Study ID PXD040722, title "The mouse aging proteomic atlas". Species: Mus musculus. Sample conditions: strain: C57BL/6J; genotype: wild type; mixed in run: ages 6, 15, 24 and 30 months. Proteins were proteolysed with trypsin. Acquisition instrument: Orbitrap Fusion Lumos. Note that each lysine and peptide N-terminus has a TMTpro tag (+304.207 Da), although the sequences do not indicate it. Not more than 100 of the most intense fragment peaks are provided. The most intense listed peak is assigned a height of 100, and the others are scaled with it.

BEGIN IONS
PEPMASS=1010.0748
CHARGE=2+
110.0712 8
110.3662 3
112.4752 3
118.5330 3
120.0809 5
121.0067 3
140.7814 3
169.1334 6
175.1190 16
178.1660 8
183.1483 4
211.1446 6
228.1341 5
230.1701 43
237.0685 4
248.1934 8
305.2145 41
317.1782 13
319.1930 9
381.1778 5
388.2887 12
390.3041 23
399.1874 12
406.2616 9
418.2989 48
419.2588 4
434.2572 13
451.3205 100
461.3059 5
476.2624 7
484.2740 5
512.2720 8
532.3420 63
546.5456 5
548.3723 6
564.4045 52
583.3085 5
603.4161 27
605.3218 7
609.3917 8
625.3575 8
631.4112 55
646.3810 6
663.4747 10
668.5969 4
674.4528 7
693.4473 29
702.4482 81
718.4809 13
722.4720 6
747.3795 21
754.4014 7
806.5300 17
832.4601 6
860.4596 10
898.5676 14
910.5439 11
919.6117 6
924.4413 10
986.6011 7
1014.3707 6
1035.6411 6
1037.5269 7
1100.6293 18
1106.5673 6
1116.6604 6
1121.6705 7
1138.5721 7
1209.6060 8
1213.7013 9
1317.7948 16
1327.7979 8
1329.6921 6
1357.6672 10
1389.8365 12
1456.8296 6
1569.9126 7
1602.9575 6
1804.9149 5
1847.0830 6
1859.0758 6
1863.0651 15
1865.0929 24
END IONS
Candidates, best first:
#1 EGNTW(+31.99)LTAFVLK - 0.90
Formula: C81[13C]14H149N17[15N]4O26
Intensity explained: 23%
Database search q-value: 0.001
Precursor neutral mass: 2018.135 Da
Residues the ladder does not order: G2-N3, T4-W5
Marked peaks: 451.3205 = y1, 564.4045 = y2, 305.2145 = intact tag, 434.2572 = b1, 663.4747 = y3, 924.4413 = b5, 406.2616 = a1, 1209.6060 = b8, 1138.5721 = b7, 605.3218 = b3, 1037.5269 = b6, 120.0809 = F immonium